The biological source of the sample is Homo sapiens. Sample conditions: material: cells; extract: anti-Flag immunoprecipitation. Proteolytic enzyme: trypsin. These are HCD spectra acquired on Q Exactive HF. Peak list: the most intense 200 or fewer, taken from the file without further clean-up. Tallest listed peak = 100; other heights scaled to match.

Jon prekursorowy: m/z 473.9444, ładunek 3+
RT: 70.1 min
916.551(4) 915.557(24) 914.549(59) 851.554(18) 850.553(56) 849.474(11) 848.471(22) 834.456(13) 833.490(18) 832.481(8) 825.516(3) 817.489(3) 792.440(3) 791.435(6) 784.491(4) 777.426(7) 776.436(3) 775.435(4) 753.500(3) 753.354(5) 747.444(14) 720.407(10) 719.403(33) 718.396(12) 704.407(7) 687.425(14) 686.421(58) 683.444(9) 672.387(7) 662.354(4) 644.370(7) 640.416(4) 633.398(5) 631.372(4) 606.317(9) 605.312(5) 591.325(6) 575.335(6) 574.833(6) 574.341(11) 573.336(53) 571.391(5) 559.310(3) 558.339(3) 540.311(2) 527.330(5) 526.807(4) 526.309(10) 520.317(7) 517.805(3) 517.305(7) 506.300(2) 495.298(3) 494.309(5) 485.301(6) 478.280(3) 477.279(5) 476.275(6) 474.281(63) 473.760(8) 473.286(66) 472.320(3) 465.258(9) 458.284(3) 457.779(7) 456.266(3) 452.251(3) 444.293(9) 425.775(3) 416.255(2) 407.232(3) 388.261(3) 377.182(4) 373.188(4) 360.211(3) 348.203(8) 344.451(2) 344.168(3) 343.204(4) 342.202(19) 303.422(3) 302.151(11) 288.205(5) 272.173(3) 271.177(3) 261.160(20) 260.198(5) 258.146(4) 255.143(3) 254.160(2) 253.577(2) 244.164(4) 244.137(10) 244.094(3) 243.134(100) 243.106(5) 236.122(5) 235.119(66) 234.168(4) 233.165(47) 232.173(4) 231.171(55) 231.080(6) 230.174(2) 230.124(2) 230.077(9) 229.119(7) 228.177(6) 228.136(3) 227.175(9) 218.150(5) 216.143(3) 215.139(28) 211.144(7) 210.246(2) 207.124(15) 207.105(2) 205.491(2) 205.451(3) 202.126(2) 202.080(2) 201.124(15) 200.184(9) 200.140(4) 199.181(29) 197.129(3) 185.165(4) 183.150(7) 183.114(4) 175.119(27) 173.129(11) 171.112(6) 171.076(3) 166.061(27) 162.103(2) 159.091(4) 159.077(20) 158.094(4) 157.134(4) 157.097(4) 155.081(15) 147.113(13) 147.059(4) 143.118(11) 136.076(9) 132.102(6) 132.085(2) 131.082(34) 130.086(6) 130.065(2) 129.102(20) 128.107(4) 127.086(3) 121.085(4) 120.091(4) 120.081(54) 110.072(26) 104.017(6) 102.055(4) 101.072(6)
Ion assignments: immonium H at 110.072 | a2 at 131.082 | a2 13C at 132.085 | y1-NH3 at 158.094 | b2 at 159.077 | y1 at 175.119 | a3 at 244.164 | y2-NH3 at 271.177 | y2 at 288.205 | y4 at 444.293 | y8(2+) at 457.779 | y8(2+) 13C at 458.284 | y9-CH4SO(2+) at 494.309 | y9(2+) at 526.309 | y9(2+) 13C at 526.807 | y5-CH4SO at 527.330 | y10(2+) at 574.833 | y10(2+) 13C at 575.335 | y5 at 591.325 | y11(2+) at 631.372 | y6-CH4SO at 640.416 | y6 at 704.407 | y7-CH4SO at 753.500 | y7 at 817.489 | y8-CH4SO at 850.553 | y8-CH4SO 13C at 851.554 | y8 at 914.549 | y8 13C at 915.557
Proposed sequence: SAIPHPLIM(ox)GVIR
Certainty: 0.99
Modified residues: oxidation on M9; Chemical formula: C64H110N18O16S; Theoretical neutral mass: 1418.8068 Da; Precursor error: +3.2 ppm; Cleavages seen: 10 of 12; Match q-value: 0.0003; Species: Homo sapiens; Order not fixed by the main ion series: S1-A2, G10-V11